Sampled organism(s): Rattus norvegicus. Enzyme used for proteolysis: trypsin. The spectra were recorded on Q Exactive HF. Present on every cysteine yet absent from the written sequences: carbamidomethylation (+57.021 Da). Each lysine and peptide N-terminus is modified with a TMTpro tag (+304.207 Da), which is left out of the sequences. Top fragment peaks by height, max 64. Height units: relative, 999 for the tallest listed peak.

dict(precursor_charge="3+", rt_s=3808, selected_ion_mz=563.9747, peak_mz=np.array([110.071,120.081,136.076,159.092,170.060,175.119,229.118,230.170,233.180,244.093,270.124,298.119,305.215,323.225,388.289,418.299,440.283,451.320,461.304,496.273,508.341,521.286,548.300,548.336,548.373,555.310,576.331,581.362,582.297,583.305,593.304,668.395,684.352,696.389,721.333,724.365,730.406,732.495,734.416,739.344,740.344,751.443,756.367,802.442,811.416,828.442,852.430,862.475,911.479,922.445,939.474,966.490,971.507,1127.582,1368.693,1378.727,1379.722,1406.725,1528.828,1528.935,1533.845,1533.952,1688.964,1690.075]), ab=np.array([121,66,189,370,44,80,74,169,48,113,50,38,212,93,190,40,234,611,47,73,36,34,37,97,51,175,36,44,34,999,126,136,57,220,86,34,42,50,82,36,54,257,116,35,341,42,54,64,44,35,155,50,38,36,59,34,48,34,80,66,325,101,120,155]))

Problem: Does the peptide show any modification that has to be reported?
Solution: No.

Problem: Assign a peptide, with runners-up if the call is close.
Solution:
  DYIDQWNK, 99%

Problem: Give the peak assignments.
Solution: Imm-Y = 136.076, Imm-W = 159.092, int ID = 229.118, int DQ = 244.093, cleaved tag = 305.215, y1 = 451.320, y2-17 = 548.336, a2 = 555.310, b2 = 583.305, a3 = 668.395, b3 = 696.389, y3-17 = 734.416, y3 = 751.443, b4 = 811.416, y4-17 = 862.475, a5 = 911.479, b5-17 = 922.445, b5 = 939.474

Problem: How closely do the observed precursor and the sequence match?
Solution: Theoretical m/z 563.9746; mass error +0.2 ppm.

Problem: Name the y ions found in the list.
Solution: y1 and y3.

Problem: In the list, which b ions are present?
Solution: b2, b3, b4 and b5.

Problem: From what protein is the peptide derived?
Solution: Mitogen-activated protein kinase 8 (Mapk8, P49185), residues 229 to 236 (shared; other genes: 2).